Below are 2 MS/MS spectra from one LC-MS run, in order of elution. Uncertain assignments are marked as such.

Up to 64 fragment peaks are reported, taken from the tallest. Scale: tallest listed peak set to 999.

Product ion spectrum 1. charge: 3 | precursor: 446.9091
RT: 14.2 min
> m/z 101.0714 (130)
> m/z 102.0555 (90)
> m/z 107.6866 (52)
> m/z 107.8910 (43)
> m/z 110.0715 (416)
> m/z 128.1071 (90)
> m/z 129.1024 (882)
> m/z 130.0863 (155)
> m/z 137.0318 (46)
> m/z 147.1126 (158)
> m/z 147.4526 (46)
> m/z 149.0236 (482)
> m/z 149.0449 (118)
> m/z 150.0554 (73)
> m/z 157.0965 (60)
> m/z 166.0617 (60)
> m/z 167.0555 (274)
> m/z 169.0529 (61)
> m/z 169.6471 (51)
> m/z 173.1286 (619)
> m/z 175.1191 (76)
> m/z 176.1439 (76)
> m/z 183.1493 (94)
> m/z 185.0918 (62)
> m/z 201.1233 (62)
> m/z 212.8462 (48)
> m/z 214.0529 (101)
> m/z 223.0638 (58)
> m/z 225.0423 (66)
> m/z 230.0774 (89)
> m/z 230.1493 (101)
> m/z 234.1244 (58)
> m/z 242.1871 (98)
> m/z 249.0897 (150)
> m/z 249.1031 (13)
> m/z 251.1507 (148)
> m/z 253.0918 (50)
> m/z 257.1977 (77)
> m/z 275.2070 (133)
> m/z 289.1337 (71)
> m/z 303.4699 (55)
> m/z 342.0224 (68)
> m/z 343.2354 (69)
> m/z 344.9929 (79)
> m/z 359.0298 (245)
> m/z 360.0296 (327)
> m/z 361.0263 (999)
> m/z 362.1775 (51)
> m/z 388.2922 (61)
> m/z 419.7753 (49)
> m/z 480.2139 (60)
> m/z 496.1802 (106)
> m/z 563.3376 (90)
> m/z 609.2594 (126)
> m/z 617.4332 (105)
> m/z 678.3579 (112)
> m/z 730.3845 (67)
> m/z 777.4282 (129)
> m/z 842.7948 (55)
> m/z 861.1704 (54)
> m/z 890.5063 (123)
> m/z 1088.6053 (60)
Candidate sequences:
#1 TVTM(ox)IVDC(cam)KKK (98%)
Assignments: 129.1024 is y1-H2O; 130.0863 is y1-NH3; 147.1126 is y1; 173.1286 is a2; 201.1233 is b2; 257.1977 is y2-H2O; 275.2070 is y2; 563.3376 is y4; 678.3579 is y5; 777.4282 is y6; 890.5063 is y7

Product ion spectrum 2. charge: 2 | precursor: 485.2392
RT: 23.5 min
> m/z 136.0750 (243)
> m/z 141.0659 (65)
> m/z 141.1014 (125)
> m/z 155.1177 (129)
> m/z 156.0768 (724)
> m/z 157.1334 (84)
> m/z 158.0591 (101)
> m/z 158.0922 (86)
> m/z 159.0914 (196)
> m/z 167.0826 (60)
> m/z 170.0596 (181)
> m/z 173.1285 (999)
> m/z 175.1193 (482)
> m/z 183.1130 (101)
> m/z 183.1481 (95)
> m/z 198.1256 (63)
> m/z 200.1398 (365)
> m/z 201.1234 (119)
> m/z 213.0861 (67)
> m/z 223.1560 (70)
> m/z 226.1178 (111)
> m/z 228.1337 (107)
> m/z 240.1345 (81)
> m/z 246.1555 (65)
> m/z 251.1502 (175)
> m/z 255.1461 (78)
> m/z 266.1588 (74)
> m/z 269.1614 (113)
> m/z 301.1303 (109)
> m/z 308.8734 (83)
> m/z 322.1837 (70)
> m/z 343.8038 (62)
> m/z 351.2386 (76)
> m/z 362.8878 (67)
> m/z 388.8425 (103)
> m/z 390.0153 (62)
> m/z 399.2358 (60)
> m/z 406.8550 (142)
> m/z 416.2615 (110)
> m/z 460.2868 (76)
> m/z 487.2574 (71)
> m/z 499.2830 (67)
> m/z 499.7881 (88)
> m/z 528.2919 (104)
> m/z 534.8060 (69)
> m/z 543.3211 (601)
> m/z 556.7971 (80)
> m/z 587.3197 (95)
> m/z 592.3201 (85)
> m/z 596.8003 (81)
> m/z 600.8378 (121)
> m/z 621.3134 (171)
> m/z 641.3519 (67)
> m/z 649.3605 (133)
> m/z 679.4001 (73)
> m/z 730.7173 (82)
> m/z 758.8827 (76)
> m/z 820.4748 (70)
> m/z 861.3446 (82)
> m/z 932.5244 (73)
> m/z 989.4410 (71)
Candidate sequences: no reliable match

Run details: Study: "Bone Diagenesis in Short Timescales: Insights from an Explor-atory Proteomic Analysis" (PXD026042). Species: Rattus rattus. The peptides come from proteins digested with trypsin. Run on Q Exactive HF.